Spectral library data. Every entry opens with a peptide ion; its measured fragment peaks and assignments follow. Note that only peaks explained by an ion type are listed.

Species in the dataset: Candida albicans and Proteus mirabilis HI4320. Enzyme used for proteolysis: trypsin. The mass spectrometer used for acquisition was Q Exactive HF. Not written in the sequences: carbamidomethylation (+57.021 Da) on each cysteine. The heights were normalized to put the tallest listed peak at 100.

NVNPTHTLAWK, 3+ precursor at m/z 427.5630
129.103 95 y1-H2O+
130.087 79 y1-NH3+
147.113 83 y1+
159.092 90 immonium W
186.124 100 a2+
214.118 15 b2+
333.191 34 y2+
404.230 16 y3+
618.362 14 y5+
Conf.: 0.99